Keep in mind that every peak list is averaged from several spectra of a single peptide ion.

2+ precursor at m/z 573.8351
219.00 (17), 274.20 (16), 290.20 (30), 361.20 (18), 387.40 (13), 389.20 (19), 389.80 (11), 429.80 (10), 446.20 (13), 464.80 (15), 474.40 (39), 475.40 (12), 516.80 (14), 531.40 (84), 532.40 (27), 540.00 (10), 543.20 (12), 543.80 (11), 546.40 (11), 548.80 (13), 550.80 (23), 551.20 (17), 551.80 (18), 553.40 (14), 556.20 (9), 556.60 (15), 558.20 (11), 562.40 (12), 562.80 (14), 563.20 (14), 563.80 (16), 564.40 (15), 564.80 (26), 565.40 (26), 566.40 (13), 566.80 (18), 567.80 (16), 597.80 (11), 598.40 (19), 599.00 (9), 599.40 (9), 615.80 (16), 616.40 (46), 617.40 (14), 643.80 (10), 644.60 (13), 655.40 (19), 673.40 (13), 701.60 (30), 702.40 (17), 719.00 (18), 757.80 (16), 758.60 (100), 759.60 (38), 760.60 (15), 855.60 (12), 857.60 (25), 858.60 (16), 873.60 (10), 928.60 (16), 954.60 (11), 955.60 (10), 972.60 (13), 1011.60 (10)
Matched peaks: 274.20 = y(2), 387.40 = y(3), 474.40 = y(4), 531.40 = y(5), 644.60 = y(6), 701.60 = y(7), 758.60 = y(8), 857.60 = y(9), 928.60 = y(10), 464.80 = y(10)(2+), 290.20 = b(3), 389.20 = b(4), 446.20 = b(5), 616.40 = b(7), 673.40 = b(8), 873.60 = b(10), 972.60 = b(11), 598.40 = b(7)-18, 655.40 = b(8)-18, 855.60 = b(10)-18, 954.60 = b(11)-18, 361.20 = a(4), 564.80 = prec-18(2+), 475.40 = y(4) M+1, 532.40 = y(5) M+1, 617.40 = b(7) M+1, 702.40 = y(7) M+1, 759.60 = y(8) M+1, 858.60 = y(9) M+1
ID: AFAVGGLGSIVR (confidence 99%)

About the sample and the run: This one is from Danio rerio. Which fragmentation method? CID. The fragment scans are low resolution (about ±0.5 m/z).